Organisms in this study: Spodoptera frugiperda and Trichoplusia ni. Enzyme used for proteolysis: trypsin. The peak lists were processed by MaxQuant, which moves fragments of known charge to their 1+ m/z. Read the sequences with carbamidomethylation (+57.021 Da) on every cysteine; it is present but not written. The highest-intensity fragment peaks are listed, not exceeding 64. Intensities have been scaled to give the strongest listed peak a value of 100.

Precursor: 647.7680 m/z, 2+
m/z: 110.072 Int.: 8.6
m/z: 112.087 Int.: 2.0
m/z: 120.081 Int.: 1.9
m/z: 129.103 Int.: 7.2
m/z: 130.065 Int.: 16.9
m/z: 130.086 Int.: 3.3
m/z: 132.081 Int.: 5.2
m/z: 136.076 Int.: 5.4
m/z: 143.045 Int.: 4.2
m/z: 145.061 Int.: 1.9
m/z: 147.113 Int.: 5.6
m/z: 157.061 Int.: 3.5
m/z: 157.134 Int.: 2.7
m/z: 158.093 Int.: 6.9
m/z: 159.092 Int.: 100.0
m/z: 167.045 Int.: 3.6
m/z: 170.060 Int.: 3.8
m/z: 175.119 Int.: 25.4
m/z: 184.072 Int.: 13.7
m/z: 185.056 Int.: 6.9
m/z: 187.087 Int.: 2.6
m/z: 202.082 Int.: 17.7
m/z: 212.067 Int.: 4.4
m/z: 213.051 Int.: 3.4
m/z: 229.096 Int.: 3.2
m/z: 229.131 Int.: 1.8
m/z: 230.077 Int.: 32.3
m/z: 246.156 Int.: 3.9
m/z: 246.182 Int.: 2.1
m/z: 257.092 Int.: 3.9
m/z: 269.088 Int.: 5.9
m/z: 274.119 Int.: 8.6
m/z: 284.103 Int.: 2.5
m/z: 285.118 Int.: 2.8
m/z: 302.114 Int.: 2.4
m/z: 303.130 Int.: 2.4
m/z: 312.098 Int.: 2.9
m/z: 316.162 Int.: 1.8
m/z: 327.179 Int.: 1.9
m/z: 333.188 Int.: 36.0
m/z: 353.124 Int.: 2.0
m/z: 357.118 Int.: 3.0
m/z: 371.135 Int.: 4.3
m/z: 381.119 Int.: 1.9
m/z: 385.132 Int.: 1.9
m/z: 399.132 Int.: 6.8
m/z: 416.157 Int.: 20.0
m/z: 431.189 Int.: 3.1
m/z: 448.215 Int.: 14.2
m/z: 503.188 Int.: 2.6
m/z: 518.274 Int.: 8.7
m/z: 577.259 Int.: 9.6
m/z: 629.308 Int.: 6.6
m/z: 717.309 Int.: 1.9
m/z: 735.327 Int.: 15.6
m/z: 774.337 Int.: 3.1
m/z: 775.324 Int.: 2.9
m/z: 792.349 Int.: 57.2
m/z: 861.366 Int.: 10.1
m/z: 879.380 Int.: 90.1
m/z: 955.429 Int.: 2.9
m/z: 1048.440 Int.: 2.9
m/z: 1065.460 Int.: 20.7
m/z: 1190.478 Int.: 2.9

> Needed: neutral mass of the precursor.
1293.521 Da, where the mass equals 2 times (m/z − 1.00728).

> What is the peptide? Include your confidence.
NDWSGSAEDSAR, probability 99%

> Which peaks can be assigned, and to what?
112.09 -> imm(R-NH3), 145.06 -> SG internal, 158.09 -> y1-NH3, 159.09 -> imm(W), 175.12 -> y1, 202.08 -> a2, 212.07 -> b2-H2O, 213.05 -> b2-NH3, 229.13 -> y2-NH3, 230.08 -> b2, 246.16 -> y2, 274.12 -> WS internal, 302.11 -> DW internal, 303.13 -> SGSA internal, 316.16 -> y3-NH3, 333.19 -> y3, 399.13 -> b3-NH3, 416.16 -> b3, 431.19 -> y4-NH3, 448.22 -> y4, 503.19 -> b4, 577.26 -> y5, 735.33 -> y7, 774.34 -> y8-H2O, 775.32 -> y8-NH3, 792.35 -> y8, 861.37 -> y9-H2O, 879.38 -> y9, 1048.44 -> y10-NH3, 1065.46 -> y10